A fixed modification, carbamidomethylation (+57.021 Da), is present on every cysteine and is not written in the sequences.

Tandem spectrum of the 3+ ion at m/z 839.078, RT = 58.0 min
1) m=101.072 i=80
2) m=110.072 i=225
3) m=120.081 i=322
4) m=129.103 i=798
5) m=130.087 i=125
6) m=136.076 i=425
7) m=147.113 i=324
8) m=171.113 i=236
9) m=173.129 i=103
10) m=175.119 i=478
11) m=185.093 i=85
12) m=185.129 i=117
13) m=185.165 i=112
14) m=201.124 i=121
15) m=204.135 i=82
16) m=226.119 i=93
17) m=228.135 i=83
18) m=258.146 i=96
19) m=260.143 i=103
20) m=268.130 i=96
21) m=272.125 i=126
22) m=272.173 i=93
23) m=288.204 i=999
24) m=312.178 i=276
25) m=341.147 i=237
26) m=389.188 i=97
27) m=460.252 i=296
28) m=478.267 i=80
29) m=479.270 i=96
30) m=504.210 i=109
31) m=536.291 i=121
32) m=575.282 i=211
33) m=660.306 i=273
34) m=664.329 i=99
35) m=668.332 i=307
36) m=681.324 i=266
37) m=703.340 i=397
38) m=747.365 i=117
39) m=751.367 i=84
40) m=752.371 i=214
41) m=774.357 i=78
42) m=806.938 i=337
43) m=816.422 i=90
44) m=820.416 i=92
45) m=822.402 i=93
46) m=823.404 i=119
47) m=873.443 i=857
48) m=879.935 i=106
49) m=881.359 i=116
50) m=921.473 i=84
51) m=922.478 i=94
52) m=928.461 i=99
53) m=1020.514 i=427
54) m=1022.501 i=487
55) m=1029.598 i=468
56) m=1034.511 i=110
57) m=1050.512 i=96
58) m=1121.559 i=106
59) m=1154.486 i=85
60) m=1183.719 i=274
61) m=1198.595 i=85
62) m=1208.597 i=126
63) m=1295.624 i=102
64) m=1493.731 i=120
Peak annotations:
y1 +R 175.119
y2 +L 288.204
y4 +GN[Deamidated] 460.252
y5 +D 575.282
y6 +Q 703.340
y7 +L 816.422
y8 +G 873.443
y9 +F 1020.514
y10 +T 1121.559
y11 +S 1208.597
y12 +S 1295.624
y14 +PT 1493.731
y14(2+) 747.365
y17(2+) +PPA 879.935
y18(2+) +P 928.461
b2 +MK 260.143
b3 +E 389.188
b6 +PSS 660.306
b10 1022.501
y16-H2O(2+) 822.402
int GL 171.113
int PS 185.093
int KE 258.146
int PSS 272.125
imm Q 101.072
imm F 120.081
ID: MKEPSSPPPAPTSSTFGLQDGN[Deamidated]LR - 99%
Mods: deamidation on N22; Monoisotopic mass: 2514.2061 Da; Matched intensity: 49%; Bond coverage: 16 of 23; Precursor neutral mass: 2514.212 Da

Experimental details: Species of origin: Homo sapiens. Sample details: material: bladder tissue; method: LC-MS/MS, Q Exactive HF. Digestion: trypsin. Method used for fragmentation: HCD.